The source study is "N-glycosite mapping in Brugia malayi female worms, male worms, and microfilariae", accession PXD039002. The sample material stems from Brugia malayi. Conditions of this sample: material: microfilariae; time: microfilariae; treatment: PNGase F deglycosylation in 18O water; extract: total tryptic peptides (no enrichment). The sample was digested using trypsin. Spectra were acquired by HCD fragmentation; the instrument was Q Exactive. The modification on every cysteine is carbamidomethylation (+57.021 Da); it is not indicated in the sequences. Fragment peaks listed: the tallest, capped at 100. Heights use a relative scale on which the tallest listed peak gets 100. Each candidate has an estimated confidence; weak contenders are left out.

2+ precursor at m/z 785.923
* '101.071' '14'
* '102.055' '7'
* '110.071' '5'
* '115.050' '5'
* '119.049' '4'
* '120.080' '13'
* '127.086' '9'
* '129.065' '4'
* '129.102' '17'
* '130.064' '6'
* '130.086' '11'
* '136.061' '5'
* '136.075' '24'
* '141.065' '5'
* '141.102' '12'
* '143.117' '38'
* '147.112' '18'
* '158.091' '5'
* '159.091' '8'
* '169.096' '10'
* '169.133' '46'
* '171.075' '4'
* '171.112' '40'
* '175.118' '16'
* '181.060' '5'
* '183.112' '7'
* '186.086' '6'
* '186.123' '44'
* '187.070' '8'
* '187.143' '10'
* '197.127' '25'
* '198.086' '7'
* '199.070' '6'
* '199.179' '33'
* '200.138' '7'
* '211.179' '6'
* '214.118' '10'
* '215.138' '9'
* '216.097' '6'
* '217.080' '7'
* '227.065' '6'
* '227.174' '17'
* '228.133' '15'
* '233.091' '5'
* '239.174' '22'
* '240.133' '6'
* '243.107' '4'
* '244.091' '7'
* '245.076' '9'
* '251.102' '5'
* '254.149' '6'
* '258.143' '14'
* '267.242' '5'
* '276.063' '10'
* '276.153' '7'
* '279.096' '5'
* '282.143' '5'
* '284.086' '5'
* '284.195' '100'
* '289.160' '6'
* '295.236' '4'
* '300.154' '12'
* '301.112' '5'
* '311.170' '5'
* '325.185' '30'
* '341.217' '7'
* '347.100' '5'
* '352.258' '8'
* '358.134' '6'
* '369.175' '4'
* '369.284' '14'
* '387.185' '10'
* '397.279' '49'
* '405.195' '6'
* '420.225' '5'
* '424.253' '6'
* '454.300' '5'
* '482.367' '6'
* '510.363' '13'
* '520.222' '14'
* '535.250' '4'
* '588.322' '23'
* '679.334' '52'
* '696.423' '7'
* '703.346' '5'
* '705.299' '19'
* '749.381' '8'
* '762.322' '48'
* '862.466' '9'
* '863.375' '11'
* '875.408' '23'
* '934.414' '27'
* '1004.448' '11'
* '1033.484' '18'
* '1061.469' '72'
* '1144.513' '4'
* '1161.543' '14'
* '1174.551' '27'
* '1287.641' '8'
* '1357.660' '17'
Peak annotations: 147.112 y_1; 276.153 y_2; 405.195 y_3; 520.222 y_4; 705.299 y_6; 762.322 y_7; 875.408 y_8; 1004.448 y_9; 1061.469 y_10; 1174.551 y_11; 1287.641 y_12; 171.112 b_2; 284.195 b_3; 397.279 b_4; 510.363 b_5; 696.423 b_7; 129.102 y_1-H2O; 130.086 y_1-NH3; 258.143 y_2-H2O; 387.185 y_3-H2O; 143.117 a_2; 369.284 a_4; 482.367 a_5; 228.133 internal IGG; 243.107 internal GGQ; 282.143 internal IGE-H2O; 300.154 internal IGE; 301.112 internal GQD; 358.134 internal GGQD; 101.071 imm Q; 102.055 imm E
Assignment: GIILIGEIGGQDEEK
Estimated confidence: confident, 99%
Modifications: none
Chemical formula: C68H115N17O25
Theoretical neutral mass: 1569.8250 Da
Bond coverage: 12 of 14
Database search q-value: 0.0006
Source protein: Succinate--CoA ligase [ADP/GDP-forming] subunit alpha, mitochondrial (Bm13824, A0A1I9GBB4)
Protein's organism: Brugia malayi
Precursor neutral mass: 1569.831 Da
Stretches of unproven order: G1-I2, G10-Q11